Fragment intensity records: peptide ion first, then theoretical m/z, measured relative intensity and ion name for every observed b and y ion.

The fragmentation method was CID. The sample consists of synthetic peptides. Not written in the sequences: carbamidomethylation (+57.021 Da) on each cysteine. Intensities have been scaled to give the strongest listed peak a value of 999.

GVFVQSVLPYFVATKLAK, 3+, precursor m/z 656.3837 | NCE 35
218.150 | 1 [y2]; 230.168 | 1 [y4++]; 304.166 | 139 [b3]; 316.211 | 2 [y6++]; 331.234 | 2 [y3];
365.745 | 3 [y7++]; 403.234 | 117 [b4]; 459.329 | 4 [y4]; 520.811 | 2 [y9++]; 531.293 | 48 [b5];
560.377 | 4 [y5]; 569.337 | 49 [y10++]; 618.325 | 30 [b6]; 625.879 | 122 [y11++]; 631.414 | 8 [y6];
675.413 | 127 [y12++]; 717.393 | 24 [b7]; 718.929 | 535 [y13++]; 730.482 | 6 [y7]; 782.958 | 999 [y14++];
830.477 | 5 [b8]; 832.493 | 489 [y15++]; 875.501 | 2 [b16++]; 877.551 | 13 [y8]; 906.027 | 739 [y16++];
911.019 | 5 [b17++]; 927.530 | 1 [b9]; 955.561 | 1 [y17++]; 1040.614 | 2 [y9]; 1090.593 | 1 [b10];
1137.667 | 9 [y10]; 1237.662 | 1 [b11]; 1250.751 | 3 [y11]; 1349.819 | 1 [y12]; 1407.767 | 1 [b13];
1508.815 | 1 [b14]

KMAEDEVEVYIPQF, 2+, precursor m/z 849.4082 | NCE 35
260.143 | 1 [b2]; 294.145 | 11 [y2]; 331.180 | 1 [b3]; 391.198 | 741 [y3]; 402.184 | 1 [b7++];
460.222 | 4 [b4]; 504.282 | 109 [y4]; 516.239 | 2 [b9++]; 575.249 | 6 [b5]; 597.771 | 10 [b10++];
654.313 | 6 [b11++]; 667.345 | 70 [y5]; 702.839 | 21 [b12++]; 704.292 | 10 [b6]; 766.413 | 56 [y6];
766.869 | 56 [b13++]; 803.360 | 43 [b7]; 895.456 | 16 [y7]; 932.403 | 45 [b8]; 994.524 | 4 [y8];
1031.471 | 178 [b9]; 1123.567 | 2 [y9]; 1194.535 | 173 [b10]; 1238.594 | 2 [y10]; 1307.619 | 999 [b11];
1367.637 | 2 [y11]; 1404.672 | 5 [b12]; 1438.674 | 2 [y12]; 1532.730 | 1 [b13]

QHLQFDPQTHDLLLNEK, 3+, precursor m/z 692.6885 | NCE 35
252.145 | 1 [y4++]; 266.125 | 9 [b2]; 276.155 | 5 [y2]; 379.209 | 14 [b3]; 385.185 | 1 [b6++];
390.198 | 18 [y3]; 491.272 | 48 [y8++]; 497.741 | 2 [b8++]; 503.282 | 24 [y4]; 507.267 | 3 [b4];
541.796 | 32 [y9++]; 548.265 | 2 [b9++]; 605.825 | 1 [y10++]; 616.366 | 41 [y5]; 654.336 | 999 [b5];
654.351 | 999 [y11++]; 674.307 | 17 [b11++]; 711.865 | 142 [y12++]; 729.451 | 33 [y6]; 730.849 | 14 [b12++];
769.363 | 95 [b6]; 785.399 | 285 [y13++]; 787.392 | 5 [b13++]; 844.477 | 52 [y7]; 849.428 | 183 [y14++];
866.416 | 1 [b7]; 900.955 | 5 [b15++]; 905.970 | 338 [y15++]; 965.476 | 18 [b16++]; 974.500 | 4 [y16++];
981.536 | 25 [y8]; 994.474 | 4 [b8]; 1082.584 | 22 [y9]; 1210.643 | 1 [y10]; 1232.581 | 1 [b10];
1307.695 | 6 [y11]; 1422.722 | 2 [y12]

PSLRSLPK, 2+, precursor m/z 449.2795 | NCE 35
147.113 | 46 [y1]; 185.092 | 31 [b2]; 244.166 | 345 [y2]; 271.158 | 6 [b5++]; 298.176 | 11 [b3];
300.695 | 7 [y5++]; 327.700 | 115 [b6++]; 357.237 | 23 [y6++]; 357.250 | 23 [y3]; 376.227 | 332 [b7++];
400.753 | 68 [y7++]; 444.282 | 47 [y4]; 454.277 | 22 [b4]; 541.309 | 40 [b5]; 600.383 | 39 [y5];
654.393 | 999 [b6]; 713.467 | 69 [y6]; 751.446 | 44 [b7]; 800.499 | 94 [y7]

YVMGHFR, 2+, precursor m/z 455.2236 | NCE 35
175.119 | 16 [y1]; 258.638 | 5 [y4++]; 263.139 | 280 [b2]; 322.187 | 60 [y2]; 324.158 | 287 [y5++];
373.692 | 73 [y6++]; 394.180 | 27 [b3]; 451.201 | 1 [b4]; 459.246 | 6 [y3]; 516.268 | 246 [y4];
588.260 | 44 [b5]; 647.308 | 999 [y5]; 735.328 | 20 [b6]; 746.377 | 27 [y6]

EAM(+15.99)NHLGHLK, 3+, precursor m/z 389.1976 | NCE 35
147.113 | 32 [y1]; 199.132 | 18 [y3++]; 201.087 | 6 [b2]; 227.642 | 41 [y4++]; 260.197 | 58 [y2];
284.184 | 67 [y5++]; 300.116 | 3 [b5++]; 348.122 | 27 [b3]; 352.714 | 114 [y6++]; 397.256 | 15 [y3];
409.735 | 999 [y7++]; 453.698 | 10 [b8++]; 454.277 | 74 [y4]; 462.165 | 11 [b4]; 483.253 | 369 [y8++];
510.240 | 100 [b9++]; 518.771 | 14 [y9++]; 567.361 | 26 [y5]; 599.224 | 4 [b5]; 704.420 | 2 [y6];
818.463 | 1 [y7]; 906.389 | 1 [b8]; 965.499 | 1 [y8]

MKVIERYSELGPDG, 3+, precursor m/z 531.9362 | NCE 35
180.109 | 1 [b3++]; 191.066 | 14 [y2]; 260.143 | 8 [b2]; 288.119 | 61 [y3]; 301.173 | 2 [b5++];
345.140 | 68 [y4]; 359.211 | 6 [b3]; 379.223 | 9 [b6++]; 458.225 | 25 [y5]; 460.755 | 19 [b7++];
472.295 | 19 [b4]; 497.235 | 36 [y9++]; 504.271 | 77 [b8++]; 561.757 | 8 [y10++]; 568.792 | 63 [b9++];
587.267 | 4 [y6]; 601.338 | 1 [b5]; 625.334 | 563 [b10++]; 653.845 | 999 [b11++]; 667.833 | 4 [y12++];
674.299 | 8 [y7]; 702.371 | 140 [b12++]; 731.880 | 12 [y13++]; 757.439 | 3 [b6]; 759.885 | 808 [b13++];
837.362 | 3 [y8]; 1136.577 | 1 [b9]; 1306.682 | 1 [b11]

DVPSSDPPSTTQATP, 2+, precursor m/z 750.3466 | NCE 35
215.103 | 4 [b2]; 217.118 | 18 [y2]; 288.155 | 9 [y3]; 312.155 | 9 [b3]; 399.187 | 26 [b4];
416.214 | 14 [y4]; 486.219 | 44 [b5]; 517.262 | 41 [y5]; 601.246 | 518 [b6]; 618.309 | 60 [y6];
698.299 | 48 [b7]; 705.341 | 73 [y7]; 795.352 | 17 [b8]; 802.394 | 45 [y8]; 882.384 | 100 [b9];
899.447 | 999 [y9]; 983.432 | 54 [b10]; 1014.474 | 66 [y10]; 1084.479 | 47 [b11]; 1101.506 | 62 [y11];
1188.538 | 4 [y12]; 1212.538 | 28 [b12]; 1283.575 | 112 [b13]; 1285.591 | 32 [y13]; 1384.623 | 467 [b14];
1384.659 | 467 [y14]

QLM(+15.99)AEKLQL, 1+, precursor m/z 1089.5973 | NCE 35
373.245 | 26 [y3]; 389.185 | 14 [b3]; 460.222 | 29 [b4]; 501.340 | 367 [y4]; 589.265 | 262 [b5];
630.382 | 137 [y5]; 701.419 | 212 [y6]; 717.360 | 358 [b6]; 830.444 | 994 [b7]; 848.455 | 212 [y7];
958.503 | 999 [b8]; 961.539 | 34 [y8]

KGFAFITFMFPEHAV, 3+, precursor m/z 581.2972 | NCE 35
167.100 | 1 [b3++]; 186.124 | 5 [b2]; 189.123 | 47 [y2]; 228.116 | 10 [y4++]; 276.642 | 119 [y5++];
326.182 | 25 [y3]; 333.192 | 12 [b3]; 350.177 | 181 [y6++]; 383.218 | 47 [b7++]; 404.229 | 17 [b4];
415.697 | 59 [y7++]; 455.225 | 27 [y4]; 456.753 | 71 [b8++]; 489.231 | 87 [y8++]; 522.273 | 785 [b9++];
551.298 | 160 [b5]; 552.278 | 999 [y5]; 595.807 | 401 [b10++]; 596.297 | 401 [y10++]; 644.333 | 30 [b11++];
664.382 | 99 [b6]; 669.831 | 34 [y11++]; 699.346 | 468 [y6]; 705.350 | 22 [y12++]; 708.855 | 31 [b12++];
765.429 | 112 [b7]; 777.384 | 50 [b13++]; 778.884 | 39 [y13++]; 807.395 | 50 [y14++]; 812.903 | 260 [b14++];
830.387 | 127 [y7]; 912.498 | 166 [b8]; 977.455 | 29 [y8]; 1043.538 | 158 [b9]; 1078.503 | 13 [y9];
1190.607 | 46 [b10]; 1191.587 | 34 [y10]

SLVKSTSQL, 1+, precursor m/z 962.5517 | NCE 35
300.192 | 71 [b3]; 347.193 | 10 [y3]; 428.287 | 146 [b4]; 448.240 | 17 [y4]; 515.319 | 334 [b5];
535.272 | 68 [y5]; 616.366 | 302 [b6]; 663.367 | 999 [y6]; 703.398 | 442 [b7]; 762.436 | 589 [y7];
831.457 | 999 [b8]; 875.520 | 23 [y8]

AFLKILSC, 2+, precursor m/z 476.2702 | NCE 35
179.048 | 163 [y1]; 219.113 | 357 [b2]; 266.081 | 717 [y2]; 287.192 | 40 [b5++]; 310.675 | 1 [y5++];
332.197 | 130 [b3]; 367.217 | 41 [y6++]; 379.165 | 74 [y3]; 387.250 | 18 [b7++]; 440.752 | 74 [y7++];
460.292 | 39 [b4]; 492.249 | 65 [y4]; 573.376 | 76 [b5]; 620.344 | 348 [y5]; 686.460 | 999 [b6];
733.428 | 971 [y6]; 773.492 | 209 [b7]; 880.496 | 6 [y7]

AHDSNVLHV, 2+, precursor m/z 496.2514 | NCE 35
206.085 | 1 [b4++]; 209.103 | 424 [b2]; 234.152 | 1 [y4++]; 255.145 | 246 [y2]; 312.640 | 1 [b6++];
324.130 | 110 [b3]; 368.229 | 80 [y3]; 369.182 | 12 [b7++]; 411.162 | 29 [b4]; 437.712 | 999 [b8++];
460.733 | 360 [y8++]; 525.205 | 17 [b5]; 581.341 | 26 [y5]; 624.274 | 90 [b6]; 668.373 | 167 [y6];
737.358 | 403 [b7]; 783.400 | 707 [y7]; 874.417 | 13 [b8]; 920.458 | 1 [y8]

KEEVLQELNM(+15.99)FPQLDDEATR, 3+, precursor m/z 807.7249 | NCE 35
258.145 | 15 [b2]; 276.167 | 23 [y2]; 296.140 | 4 [y5++]; 300.174 | 5 [b5++]; 347.204 | 24 [y3];
364.203 | 11 [b6++]; 387.187 | 18 [b3]; 410.196 | 10 [y7++]; 428.724 | 17 [b7++]; 474.225 | 14 [y8++];
476.246 | 49 [y4]; 485.266 | 15 [b8++]; 486.256 | 103 [b4]; 522.751 | 370 [y9++]; 542.288 | 22 [b9++];
591.273 | 99 [y5]; 596.286 | 138 [y10++]; 599.340 | 129 [b5]; 615.805 | 160 [b10++]; 669.803 | 81 [y11++];
689.340 | 285 [b11++]; 706.300 | 293 [y6]; 726.825 | 129 [y12++]; 727.398 | 259 [b6]; 737.866 | 81 [b12++];
783.367 | 208 [y13++]; 819.384 | 188 [y7]; 847.888 | 77 [y14++]; 856.441 | 127 [b7]; 858.437 | 202 [b14++];
911.917 | 210 [y15++]; 915.951 | 105 [b15++]; 947.443 | 128 [y8]; 968.459 | 174 [y16++]; 969.525 | 191 [b8];
973.464 | 67 [b16++]; 1017.994 | 54 [y17++]; 1044.496 | 999 [y9]; 1073.504 | 70 [b18++]; 1082.515 | 46 [y18++];
1083.568 | 82 [b9]; 1124.028 | 42 [b19++]; 1147.036 | 77 [y19++]; 1191.564 | 126 [y10]; 1230.604 | 88 [b10];
1338.599 | 17 [y11]; 1377.672 | 222 [b11]; 1452.642 | 24 [y12]; 1474.725 | 1 [b12]; 1565.726 | 1 [y13];
1694.769 | 1 [y14]